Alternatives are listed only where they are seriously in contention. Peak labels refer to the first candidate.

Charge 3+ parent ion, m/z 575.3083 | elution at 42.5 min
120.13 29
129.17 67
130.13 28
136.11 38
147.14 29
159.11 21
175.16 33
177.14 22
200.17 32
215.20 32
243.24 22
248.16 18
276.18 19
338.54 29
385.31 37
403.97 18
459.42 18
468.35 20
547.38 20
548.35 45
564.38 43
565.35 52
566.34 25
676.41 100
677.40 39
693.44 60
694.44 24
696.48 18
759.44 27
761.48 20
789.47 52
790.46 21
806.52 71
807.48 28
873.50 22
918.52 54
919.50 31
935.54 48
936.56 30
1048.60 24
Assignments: y1 +R 175.16, y4 +NFK 564.38, y5 +E 693.44, y6 +L 806.52, y6 2+ 403.97, y7 +E 935.54, y7 2+ 468.35, y8 +L 1048.60, b3 +RLD 385.31, b4 +Y 548.35, b5 +Q 676.41, b6 +L 789.47, b7 +E 918.52, y4-NH3 547.38, y7-H2O 2+ 459.42, a1 129.17, imm F 120.13, imm Y 136.11, b5 iso1 677.40, y5 iso1 694.44, b6 iso1 790.46, y6 iso1 807.48, b7 iso1 919.50, y7 iso1 936.56
Shortlist: {"RLDYQLELENFKR": 0.99}
Modifications: none
Calculated mass: 1722.9053 Da
Matched intensity: 70%
Cleavages seen: 8 of 12
Protein: ATP synthase subunit b (A0A913XGQ0)
Measured neutral mass: 1722.903 Da
Order not shown by the fragments: R1-D3, N10-K12

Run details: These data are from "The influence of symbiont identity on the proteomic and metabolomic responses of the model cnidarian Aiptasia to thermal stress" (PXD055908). Taxonomy: Exaiptasia diaphana. Conditions of this sample: material: host tissue fraction (symbionts removed). Enzyme used for proteolysis: trypsin. Instrument and fragmentation method: Orbitrap Fusion Lumos, HCD. Low-resolution MS/MS; allow 0.5 m/z on fragment masses.